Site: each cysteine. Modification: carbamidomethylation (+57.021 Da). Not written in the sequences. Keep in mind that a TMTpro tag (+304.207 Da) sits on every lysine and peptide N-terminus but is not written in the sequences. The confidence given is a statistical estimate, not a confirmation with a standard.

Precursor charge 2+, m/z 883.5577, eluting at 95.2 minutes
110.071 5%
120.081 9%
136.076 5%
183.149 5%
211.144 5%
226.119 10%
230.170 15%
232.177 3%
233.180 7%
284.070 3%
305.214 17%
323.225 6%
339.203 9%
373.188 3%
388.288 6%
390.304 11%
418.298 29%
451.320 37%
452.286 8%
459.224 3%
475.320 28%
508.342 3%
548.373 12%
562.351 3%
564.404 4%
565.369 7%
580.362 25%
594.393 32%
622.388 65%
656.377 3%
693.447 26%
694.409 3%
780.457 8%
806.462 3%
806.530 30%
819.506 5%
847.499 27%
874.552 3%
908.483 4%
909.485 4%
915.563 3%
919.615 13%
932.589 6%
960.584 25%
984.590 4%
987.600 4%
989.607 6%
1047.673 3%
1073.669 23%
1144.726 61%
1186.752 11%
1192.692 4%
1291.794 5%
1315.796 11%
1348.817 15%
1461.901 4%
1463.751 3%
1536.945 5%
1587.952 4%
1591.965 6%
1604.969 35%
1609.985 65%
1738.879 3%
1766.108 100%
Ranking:
  LGFPQILLEK (0.99)
Molecular formula: C72[13C]14H142N14[15N]4O20 | Precursor mass error: +0.5 ppm | Cleavages seen: 9 of 9 | Observed mass: 1765.101 Da
Peaks accounted for:
immonium F 120.081
int. PQ 226.119
tag ion 305.214
int. PQI 339.203
int. FPQ 373.188
a1 390.304
b1 418.298
y1 451.320
int. PQIL 452.286
b2 475.320
y2-18 562.351
int. PQILL 565.369
y2 580.362
a3 594.393
b3 622.388
y3 693.447
int. PQILLE 694.409
y4 806.530
a5 819.506
b5 847.499
precursor-18^2 874.552
y5 919.615
a6 932.589
b6 960.584
y6 1047.673
b7 1073.669
y7 1144.726
b8 1186.752
y8 1291.794
b9 1315.796
y9 1348.817
precursor 1766.108

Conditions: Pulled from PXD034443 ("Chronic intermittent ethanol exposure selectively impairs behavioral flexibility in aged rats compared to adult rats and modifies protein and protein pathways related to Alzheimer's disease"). This sample is of Rattus norvegicus origin. Experimental condition: material: hippocampus; time: young adult (8 weeks old at start); tmt mix: ethanol gavage and water gavage rats; fraction: 21. enzyme=trypsin. The mass spectrometer used for acquisition was Q Exactive HF.